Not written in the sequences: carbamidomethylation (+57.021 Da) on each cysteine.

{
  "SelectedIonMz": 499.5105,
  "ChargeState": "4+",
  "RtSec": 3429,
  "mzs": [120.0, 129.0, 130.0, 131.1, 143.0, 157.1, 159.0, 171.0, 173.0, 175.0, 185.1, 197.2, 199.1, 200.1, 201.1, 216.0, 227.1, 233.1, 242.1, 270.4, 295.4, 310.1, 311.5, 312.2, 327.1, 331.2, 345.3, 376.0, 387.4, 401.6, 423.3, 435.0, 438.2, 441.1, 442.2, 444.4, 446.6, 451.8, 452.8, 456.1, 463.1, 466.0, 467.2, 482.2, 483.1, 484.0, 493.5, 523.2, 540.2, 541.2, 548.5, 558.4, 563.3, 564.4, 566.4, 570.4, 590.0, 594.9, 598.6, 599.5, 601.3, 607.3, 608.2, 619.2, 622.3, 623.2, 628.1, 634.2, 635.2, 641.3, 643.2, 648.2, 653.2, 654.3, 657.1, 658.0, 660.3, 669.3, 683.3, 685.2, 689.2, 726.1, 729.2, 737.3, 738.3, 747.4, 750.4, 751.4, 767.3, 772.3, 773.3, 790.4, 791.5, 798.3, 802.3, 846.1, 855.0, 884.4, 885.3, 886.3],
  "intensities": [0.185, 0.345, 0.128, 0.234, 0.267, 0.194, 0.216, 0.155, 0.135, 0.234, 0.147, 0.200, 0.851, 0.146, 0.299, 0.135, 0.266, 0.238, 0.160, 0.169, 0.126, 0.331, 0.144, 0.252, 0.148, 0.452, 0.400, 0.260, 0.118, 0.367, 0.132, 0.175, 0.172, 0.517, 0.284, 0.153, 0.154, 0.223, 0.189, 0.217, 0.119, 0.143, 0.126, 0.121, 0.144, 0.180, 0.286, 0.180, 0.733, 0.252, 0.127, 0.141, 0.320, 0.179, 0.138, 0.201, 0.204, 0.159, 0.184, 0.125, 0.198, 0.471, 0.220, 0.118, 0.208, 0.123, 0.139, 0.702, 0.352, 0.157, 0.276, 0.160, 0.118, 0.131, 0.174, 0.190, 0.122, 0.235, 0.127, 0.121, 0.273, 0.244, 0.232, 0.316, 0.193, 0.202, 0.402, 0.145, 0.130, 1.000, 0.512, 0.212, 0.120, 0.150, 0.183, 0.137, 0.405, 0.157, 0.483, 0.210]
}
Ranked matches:
  ASQEEILKAEENIVEHR: 99%
Chemical formula: C84H139N25O31
Calculated monoisotopic mass: 1994.0069 Da
Precursor mass error: +3.0 ppm
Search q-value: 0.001
Protein: Uncharacterized protein (A0A913XQA7)
Position in protein: 1152-1168
Protein's organism: Exaiptasia diaphana
Precursor neutral mass: 1994.013 Da
Order taken from the database: A1-S2, L7-E11, N12-I13
Interpreted peaks:
* 175.0 = y1
* 312.2 = y2
* 441.1 = y3
* 540.2 = y4
* 767.3 = y6
* 669.3 = y11++
* 726.1 = y12++
* 790.4 = y13++
* 855.0 = y14++
* 159.0 = b2
* 131.1 = a2
* 541.2 = y4 isotope

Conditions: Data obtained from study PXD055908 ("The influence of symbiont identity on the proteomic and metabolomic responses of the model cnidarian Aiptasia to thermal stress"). Sample source (organism): Exaiptasia diaphana. The sample: material: host tissue fraction (symbionts removed). Digestion enzyme: trypsin. Mass spectrometer Orbitrap Fusion Lumos, fragmentation HCD. Low-resolution MS/MS; allow 0.5 m/z on fragment masses.